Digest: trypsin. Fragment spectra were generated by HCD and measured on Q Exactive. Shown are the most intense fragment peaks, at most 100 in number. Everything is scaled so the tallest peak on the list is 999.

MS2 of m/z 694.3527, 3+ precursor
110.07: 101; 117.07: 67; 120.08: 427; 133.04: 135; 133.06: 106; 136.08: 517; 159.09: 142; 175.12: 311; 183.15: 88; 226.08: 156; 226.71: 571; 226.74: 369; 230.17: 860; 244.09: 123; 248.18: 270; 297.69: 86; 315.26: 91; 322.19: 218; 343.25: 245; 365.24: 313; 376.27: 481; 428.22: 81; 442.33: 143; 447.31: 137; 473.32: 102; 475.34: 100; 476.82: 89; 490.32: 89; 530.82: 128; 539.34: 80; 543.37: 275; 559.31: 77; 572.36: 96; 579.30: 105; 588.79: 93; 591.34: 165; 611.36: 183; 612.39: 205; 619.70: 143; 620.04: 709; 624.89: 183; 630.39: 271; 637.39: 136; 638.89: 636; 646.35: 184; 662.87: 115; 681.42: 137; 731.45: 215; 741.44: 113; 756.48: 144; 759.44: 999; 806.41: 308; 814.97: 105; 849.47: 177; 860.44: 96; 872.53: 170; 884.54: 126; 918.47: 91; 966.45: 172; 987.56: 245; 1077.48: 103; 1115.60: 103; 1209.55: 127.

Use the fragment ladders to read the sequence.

For the precursor at m/z 694.3527 in charge state 3+, the neutral mass is 2080.036 Da.

y series read C-terminus first; origin at water plus a proton (19.018):
y1 175.12: +156.10 = R
y2 322.19: +147.07 = F
y4 579.30: +257.11 = a gap consistent with A + W, or E + Q
y6 806.41: +227.11 = a gap consistent with L/I + N, or Q + V
y7 966.45: +160.04 = C(+57.02)
y9 1209.55: +243.10 = a gap consistent with D + Q, or E + N, or G + W
Step from the final y ion to the whole peptide (MH+): 871.49 = an unassigned stretch

With a proton (1.007) as the starting point, the b ladder from the N-terminus reads:
b1 343.25: +342.24 = L/I with the terminal +229.16
b2 442.33: +99.08 = V
b3 543.37: +101.04 = T
b4 630.39: +87.02 = S
b5 759.44: +129.05 = E
b6 872.53: +113.09 = L/I
b7 987.56: +115.03 = D
b8 1115.60: +128.04 = Q

From these steps alone: (+229.16)-LVTSELDQC(+57.02)[227.11][257.11]FR. Read L as L or I.

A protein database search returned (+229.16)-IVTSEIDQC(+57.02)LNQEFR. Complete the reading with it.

- LN: calculated 227.127, observed 227.11
- QE: calculated 257.101, observed 257.11
Total: 2080.046 Da calculated, 2080.036 Da from the precursor.

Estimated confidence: 99%
Labelled peaks: 759.44: b(5), 230.17: cleaved tag, 120.08: immonium F, 175.12: y(1), 806.41: y(6), 543.37: b(3), 630.39: b(4), 343.25: b(1), 987.56: b(7), 322.19: y(2), 731.45: a(5), 612.39: b(4)-H2O, 966.45: y(7), 872.53: b(6), 442.33: b(2), 133.04: immonium C(cam), 1209.55: y(9), 741.44: b(5)-H2O, 579.30: y(4), 1077.48: y(8)-NH3, 1115.60: b(8), 315.26: a(1)